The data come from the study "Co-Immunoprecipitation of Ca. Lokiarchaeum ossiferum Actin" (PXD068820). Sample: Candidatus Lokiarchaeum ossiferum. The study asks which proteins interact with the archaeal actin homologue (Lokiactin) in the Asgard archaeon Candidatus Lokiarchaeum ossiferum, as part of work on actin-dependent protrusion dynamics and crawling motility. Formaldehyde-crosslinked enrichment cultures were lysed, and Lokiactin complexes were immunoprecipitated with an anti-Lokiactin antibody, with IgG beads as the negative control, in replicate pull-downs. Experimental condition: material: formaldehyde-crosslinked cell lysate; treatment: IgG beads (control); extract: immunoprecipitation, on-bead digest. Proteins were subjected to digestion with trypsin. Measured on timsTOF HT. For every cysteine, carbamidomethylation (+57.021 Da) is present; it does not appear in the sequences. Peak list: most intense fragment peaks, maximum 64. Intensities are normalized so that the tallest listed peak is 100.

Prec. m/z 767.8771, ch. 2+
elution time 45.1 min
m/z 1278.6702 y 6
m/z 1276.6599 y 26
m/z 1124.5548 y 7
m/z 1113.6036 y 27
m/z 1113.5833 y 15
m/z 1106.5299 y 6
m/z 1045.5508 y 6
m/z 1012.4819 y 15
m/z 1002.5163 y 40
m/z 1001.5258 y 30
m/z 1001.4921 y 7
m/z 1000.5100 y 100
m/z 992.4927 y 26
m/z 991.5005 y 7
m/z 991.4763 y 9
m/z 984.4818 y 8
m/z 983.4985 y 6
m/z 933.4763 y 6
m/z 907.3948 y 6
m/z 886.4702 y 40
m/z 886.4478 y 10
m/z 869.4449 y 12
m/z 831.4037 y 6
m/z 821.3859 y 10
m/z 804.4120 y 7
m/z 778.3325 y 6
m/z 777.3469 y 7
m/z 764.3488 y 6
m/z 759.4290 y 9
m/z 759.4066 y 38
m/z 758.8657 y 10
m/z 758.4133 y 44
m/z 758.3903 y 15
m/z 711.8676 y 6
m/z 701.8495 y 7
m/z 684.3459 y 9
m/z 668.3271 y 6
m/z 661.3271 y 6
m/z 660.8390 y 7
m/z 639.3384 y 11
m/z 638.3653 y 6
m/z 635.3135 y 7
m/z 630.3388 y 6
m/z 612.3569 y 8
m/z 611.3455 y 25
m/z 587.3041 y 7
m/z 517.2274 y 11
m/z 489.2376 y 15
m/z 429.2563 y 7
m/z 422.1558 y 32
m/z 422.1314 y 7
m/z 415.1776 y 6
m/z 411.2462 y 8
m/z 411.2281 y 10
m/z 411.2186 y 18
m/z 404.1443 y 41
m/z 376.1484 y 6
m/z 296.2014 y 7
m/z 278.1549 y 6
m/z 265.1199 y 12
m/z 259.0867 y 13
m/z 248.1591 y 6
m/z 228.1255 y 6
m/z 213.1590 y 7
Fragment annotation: y2 at 248.1591; y3 at 411.2281; y5 at 611.3455; y6 at 758.4133; y7 at 886.4702; y8 at 1000.5100; y9 at 1113.6036; y10 at 1276.6599; b3 at 422.1558; b6 at 777.3469; y7-17 at 869.4449; y8-17 at 983.4985; b3-18 at 404.1443; b4-18 at 517.2274; b7-17 at 907.3948; b9-18 at 1106.5299; parent-18^2 at 758.8657; internal YT at 265.1199
Candidate peptides:
  EEYINQFSIYTK | 99%
Mods: none
Elemental formula: C71H103N15O23
Explained intensity: 47%
Bond coverage: 8 of 11
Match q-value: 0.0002
Protein: Phosphoenolpyruvate carboxykinase [GTP] (pckG, A0ABY6HWC6)
Protein positions: 569-580
Taxon: Candidatus Lokiarchaeum
Measured neutral mass: 1533.740 Da